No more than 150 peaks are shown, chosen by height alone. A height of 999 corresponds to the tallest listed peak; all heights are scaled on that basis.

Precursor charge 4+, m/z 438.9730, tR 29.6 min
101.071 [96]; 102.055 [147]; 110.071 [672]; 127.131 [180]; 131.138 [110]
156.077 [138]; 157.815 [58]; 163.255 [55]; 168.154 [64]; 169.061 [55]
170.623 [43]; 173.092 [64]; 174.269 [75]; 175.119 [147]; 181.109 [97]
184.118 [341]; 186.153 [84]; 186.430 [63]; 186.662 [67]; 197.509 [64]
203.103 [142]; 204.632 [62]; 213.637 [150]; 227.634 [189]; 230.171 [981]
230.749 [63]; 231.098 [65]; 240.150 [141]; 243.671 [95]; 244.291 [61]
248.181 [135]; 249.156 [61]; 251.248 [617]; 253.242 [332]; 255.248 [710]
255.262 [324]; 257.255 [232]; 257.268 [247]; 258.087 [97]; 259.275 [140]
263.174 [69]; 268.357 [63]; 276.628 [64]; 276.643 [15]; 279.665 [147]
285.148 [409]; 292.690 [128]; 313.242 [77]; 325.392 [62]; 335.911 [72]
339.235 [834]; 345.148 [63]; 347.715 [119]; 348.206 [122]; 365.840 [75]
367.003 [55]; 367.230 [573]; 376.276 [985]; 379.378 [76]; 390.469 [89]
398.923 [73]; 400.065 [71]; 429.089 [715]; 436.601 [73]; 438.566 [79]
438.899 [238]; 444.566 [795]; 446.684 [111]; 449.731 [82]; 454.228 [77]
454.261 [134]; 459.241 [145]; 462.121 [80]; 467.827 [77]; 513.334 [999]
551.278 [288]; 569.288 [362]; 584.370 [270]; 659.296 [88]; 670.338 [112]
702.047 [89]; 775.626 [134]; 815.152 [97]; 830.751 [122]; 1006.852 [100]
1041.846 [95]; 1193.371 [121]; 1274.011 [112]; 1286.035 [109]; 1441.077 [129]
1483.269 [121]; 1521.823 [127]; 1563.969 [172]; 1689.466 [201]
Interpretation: [TMT6plex]-HSDENDGGQAHK[TMT6plex]
Assignment confidence: 0.99
PTMs: a TMT 6/10/11-plex tag on the N-terminus and a TMT 6/10/11-plex tag on K12
Molecular formula: C66[13C]8H115N21[15N]2O26
Calculated mass: 1751.8593 Da
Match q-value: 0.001
Precursor neutral mass: 1751.863 Da
Residues the ladder does not order: E4-Q9
Identified fragments: 101.071 imm. Q, 102.055 imm. E, 110.071 imm. H, 127.131 reporter, 131.138 reporter, 184.118 b1++, 227.634 b2++, 230.171 cleaved tag, 285.148 b3++, 292.690 y3++, 339.235 a1, 348.206 y4-NH3++, 367.230 b1, 376.276 y1, 454.261 b2, 513.334 y2, 551.278 b3-H2O, 569.288 b3, 584.370 y3

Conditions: This one is from Cyprinodon variegatus. Recorded for this sample: run type: fraction series; material: liver; sex: male; TMT mix: 5 ethinyl estradiol 100 ng/L pools and 5 solvent control (DMSO) pools; time: 7 days exposure. Digestion enzyme: trypsin. Mass spectrometer: LTQ Orbitrap Elite.